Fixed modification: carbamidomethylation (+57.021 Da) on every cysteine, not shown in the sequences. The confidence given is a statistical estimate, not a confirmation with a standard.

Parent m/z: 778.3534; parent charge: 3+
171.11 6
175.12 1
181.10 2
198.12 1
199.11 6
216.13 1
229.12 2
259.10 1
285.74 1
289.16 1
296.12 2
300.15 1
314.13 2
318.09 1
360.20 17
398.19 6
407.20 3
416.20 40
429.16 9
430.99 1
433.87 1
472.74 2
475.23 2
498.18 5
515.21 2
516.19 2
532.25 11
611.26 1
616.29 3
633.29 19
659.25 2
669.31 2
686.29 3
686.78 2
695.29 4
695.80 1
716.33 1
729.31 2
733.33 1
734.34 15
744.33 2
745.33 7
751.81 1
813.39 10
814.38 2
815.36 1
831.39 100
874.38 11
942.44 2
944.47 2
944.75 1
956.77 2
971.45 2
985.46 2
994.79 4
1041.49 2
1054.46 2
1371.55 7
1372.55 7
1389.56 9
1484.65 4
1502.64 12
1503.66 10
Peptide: SKEGDVEEPTDDSLPTTGDAGGR
Est. probability: 99%
Calculated mass: 2332.0303 Da | Mass error: +3.5 ppm | Explained intensity: 83% | Cleavages seen: 13 of 22 | Source protein: General transcription factor 3C polypeptide 4 (GTF3C4, Q9UKN8) | Species: Homo sapiens | Residues the ladder does not order: S1-K2, E3-V6, P9-S13
Labelled peaks:
171.11 6 unassigned
175.12 1 y1+
181.10 2 unassigned
198.12 1 b2-H2O+
199.11 6 b2-NH3+
216.13 1 b2+
229.12 2 int(VE)
259.10 1 unassigned
285.74 1 unassigned
289.16 1 y3+
296.12 2 int(PTD-H2O)
300.15 1 int(PTT)
314.13 2 int(PTD)
318.09 1 int(DDS)
360.20 17 y4+
398.19 6 unassigned
407.20 3 y9-H2O++
416.20 40 y9++
429.16 9 int(PTDD)
430.99 1 unassigned
433.87 1 unassigned
472.74 2 y10++
475.23 2 y5+
498.18 5 unassigned
515.21 2 unassigned
516.19 2 int(PTDDS)
532.25 11 y6+
611.26 1 unassigned
616.29 3 b6+
633.29 19 y7+
659.25 2 unassigned
669.31 2 unassigned
686.29 3 b13-H2O++
686.78 2 b13-NH3++
695.29 4 b13++
695.80 1 unassigned
716.33 1 y8-H2O+
729.31 2 unassigned
733.33 1 unassigned
734.34 15 y8+
744.33 2 unassigned
745.33 7 b7+
751.81 1 unassigned
813.39 10 y9-H2O+
814.38 2 unassigned
815.36 1 unassigned
831.39 100 y9+
874.38 11 b8+
942.44 2 unassigned
944.47 2 y10+
944.75 1 unassigned
956.77 2 unassigned
971.45 2 unassigned
985.46 2 unassigned
994.79 4 unassigned
1041.49 2 unassigned
1054.46 2 b10-H2O+
1371.55 7 b13-H2O+
1372.55 7 b13-NH3+
1389.56 9 b13+
1484.65 4 b14-H2O+
1502.64 12 b14+
1503.66 10 unassigned

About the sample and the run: Derived from Homo sapiens. Recorded for this sample: strain: LoVo. Digestion of the proteins employed trypsin. Fragmentation was done with HCD.